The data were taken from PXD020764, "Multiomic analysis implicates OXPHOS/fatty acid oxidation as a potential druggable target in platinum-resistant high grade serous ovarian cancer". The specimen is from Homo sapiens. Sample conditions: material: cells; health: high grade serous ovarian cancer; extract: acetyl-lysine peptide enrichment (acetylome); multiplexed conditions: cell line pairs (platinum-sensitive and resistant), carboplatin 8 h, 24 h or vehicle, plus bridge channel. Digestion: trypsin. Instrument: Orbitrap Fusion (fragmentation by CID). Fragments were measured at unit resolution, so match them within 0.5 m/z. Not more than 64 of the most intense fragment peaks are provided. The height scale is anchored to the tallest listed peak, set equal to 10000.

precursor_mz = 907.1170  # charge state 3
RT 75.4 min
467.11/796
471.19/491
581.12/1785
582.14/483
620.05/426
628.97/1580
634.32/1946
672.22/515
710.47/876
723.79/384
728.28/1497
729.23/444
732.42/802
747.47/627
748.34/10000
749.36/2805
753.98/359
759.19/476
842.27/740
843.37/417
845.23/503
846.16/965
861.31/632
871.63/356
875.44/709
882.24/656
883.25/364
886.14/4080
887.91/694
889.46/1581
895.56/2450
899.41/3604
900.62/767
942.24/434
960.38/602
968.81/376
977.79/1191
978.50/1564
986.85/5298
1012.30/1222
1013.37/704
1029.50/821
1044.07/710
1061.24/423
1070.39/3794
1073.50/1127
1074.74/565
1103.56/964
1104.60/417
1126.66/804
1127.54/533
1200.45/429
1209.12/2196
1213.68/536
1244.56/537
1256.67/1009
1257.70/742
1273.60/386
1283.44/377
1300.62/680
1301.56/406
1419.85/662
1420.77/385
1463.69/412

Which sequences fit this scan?
#1 (+229.16)-QIYNPPSGK(+42.01)YSSNLGNFNYER | 0.99

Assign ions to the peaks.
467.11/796 y3+
471.19/491 b2+
581.12/1785 y4+
582.14/483 y4+ M+1
620.05/426 n/a
628.97/1580 b9++
634.32/1946 b3+
672.22/515 n/a
710.47/876 b10++
723.79/384 n/a
728.28/1497 y5+
729.23/444 y5+ M+1
732.42/802 y12++
747.47/627 n/a
748.34/10000 b4+
749.36/2805 b4+ M+1
753.98/359 b11++
759.19/476 n/a
842.27/740 y6+
843.37/417 y6+ M+1
845.23/503 n/a
846.16/965 y14++ or b13-NH3++
861.31/632 n/a
871.63/356 n/a
875.44/709 n/a
882.24/656 n/a
883.25/364 n/a
886.14/4080 n/a
887.91/694 n/a
889.46/1581 y15++
895.56/2450 n/a
899.41/3604 y7+
900.62/767 n/a
942.24/434 n/a
960.38/602 n/a
968.81/376 n/a
977.79/1191 y17-H2O++ or y17-NH3++
978.50/1564 n/a
986.85/5298 y17++
1012.30/1222 y8+
1013.37/704 y8+ M+1
1029.50/821 b7+
1044.07/710 n/a
1061.24/423 n/a
1070.39/3794 b17++
1073.50/1127 n/a
1074.74/565 n/a
1103.56/964 n/a
1104.60/417 n/a
1126.66/804 y9+
1127.54/533 y9+ M+1
1200.45/429 n/a
1209.12/2196 n/a
1213.68/536 y10+
1244.56/537 n/a
1256.67/1009 b9+
1257.70/742 b9+ M+1
1273.60/386 n/a
1283.44/377 n/a
1300.62/680 y11+
1301.56/406 y11+ M+1
1419.85/662 b10+
1420.77/385 b10+ M+1
1463.69/412 y12+

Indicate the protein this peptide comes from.
Isoform 2 of Apoptosis inhibitor 5 (API5, Q9BZZ5-2), residues 479 to 499 (not unique: other genes encoding it, 1).